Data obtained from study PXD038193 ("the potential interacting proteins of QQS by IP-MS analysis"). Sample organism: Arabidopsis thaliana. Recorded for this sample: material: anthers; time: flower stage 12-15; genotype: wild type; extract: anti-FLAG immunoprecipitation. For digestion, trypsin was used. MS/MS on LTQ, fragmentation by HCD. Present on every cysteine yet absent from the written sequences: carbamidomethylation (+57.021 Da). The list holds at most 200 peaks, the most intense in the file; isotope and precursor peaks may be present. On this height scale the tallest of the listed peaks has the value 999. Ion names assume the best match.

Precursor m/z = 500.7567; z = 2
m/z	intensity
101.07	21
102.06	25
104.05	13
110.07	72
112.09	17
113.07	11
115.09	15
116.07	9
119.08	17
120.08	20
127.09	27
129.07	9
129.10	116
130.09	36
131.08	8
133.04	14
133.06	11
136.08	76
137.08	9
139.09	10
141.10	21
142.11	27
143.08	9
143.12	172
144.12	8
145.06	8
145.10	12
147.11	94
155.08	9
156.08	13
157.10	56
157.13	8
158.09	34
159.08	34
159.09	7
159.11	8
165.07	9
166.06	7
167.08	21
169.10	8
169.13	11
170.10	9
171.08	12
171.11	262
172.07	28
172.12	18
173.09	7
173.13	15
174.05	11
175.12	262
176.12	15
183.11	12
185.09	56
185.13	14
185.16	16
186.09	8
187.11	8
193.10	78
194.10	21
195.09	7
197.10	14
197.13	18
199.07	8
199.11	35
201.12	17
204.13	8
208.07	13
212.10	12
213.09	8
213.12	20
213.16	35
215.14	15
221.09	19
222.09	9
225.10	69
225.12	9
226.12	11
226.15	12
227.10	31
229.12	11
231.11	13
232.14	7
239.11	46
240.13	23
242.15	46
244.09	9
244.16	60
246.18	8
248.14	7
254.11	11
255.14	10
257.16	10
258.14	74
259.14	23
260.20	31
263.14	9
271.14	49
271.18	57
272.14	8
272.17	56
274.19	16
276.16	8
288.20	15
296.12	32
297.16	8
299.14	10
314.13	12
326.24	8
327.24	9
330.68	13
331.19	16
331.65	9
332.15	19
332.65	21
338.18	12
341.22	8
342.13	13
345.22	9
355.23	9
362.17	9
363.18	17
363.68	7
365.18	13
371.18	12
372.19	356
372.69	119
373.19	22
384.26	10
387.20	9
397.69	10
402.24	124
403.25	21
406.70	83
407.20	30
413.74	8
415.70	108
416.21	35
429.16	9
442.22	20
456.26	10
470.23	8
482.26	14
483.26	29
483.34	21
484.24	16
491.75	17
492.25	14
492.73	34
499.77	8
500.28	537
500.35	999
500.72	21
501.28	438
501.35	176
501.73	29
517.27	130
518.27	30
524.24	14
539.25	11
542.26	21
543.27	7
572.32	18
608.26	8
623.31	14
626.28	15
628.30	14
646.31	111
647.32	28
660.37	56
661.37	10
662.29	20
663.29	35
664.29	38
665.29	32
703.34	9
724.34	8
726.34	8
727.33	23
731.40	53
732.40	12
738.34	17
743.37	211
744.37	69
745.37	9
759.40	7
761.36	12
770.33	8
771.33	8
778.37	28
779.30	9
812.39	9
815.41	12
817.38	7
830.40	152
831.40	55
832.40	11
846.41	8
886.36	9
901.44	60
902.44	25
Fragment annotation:
ion	m/z
y1 +R	175.12
y2 +V	274.19
y3 +A	345.22
y4 +G	402.24
y5 +N(+0.98)	517.27
y5^2+	259.14
y6 +E	646.31
y7 +P	743.37
y7^2+	372.19
y8 +S	830.40
y8^2+	415.70
y9 +A	901.44
b2 +VA	171.11
b3 +S	258.14
b8	727.33
y1-NH3	158.09
y2-NH3	257.16
y6-H2O	628.30
y7-NH3	726.34
y7-H2O^2+	363.18
y8-H2O	812.39
y8-H2O^2+	406.70
y9-H2O^2+	442.22
b3-H2O	240.13
a2	143.12
prec-H2O^2+	491.75
internal-GA-CO	101.07
internal-GA	129.07
internal-AS-CO	131.08
internal-SP-CO	157.10
internal-AS	159.08
internal-SP-H2O	167.08
internal-SP	185.09
internal-PE-CO	199.11
internal-PE	227.10
internal-N(+0.98)GA	244.09
internal-SPE-H2O	296.12
internal-SPE	314.13
internal-PEN(+0.98)	342.13
internal-SPEN(+0.98)	429.16
immonium E	102.06
immonium R-NH3	112.09
a2 isotope	144.12
b2 isotope	172.12
y1 isotope	176.12
y7-H2O^2+ isotope	363.68
y7^2+ isotope	372.69
y7^2+ 2nd isotope	373.19
y4 isotope	403.25
y8-H2O^2+ isotope	407.20
y8^2+ isotope	416.21
y5 isotope	518.27
y6 isotope	647.32
y7 isotope	744.37
y7 2nd isotope	745.37
y8 isotope	831.40
y8 2nd isotope	832.40
y9 isotope	902.44
First choice: VASPEN(+0.98)GAVR, 99%
Formula: C41H69N13O16
Calculated mass: 999.4985 Da
Share of listed intensity explained: 40%
Cleavages seen: 9 of 9
Measured neutral mass: 999.499 Da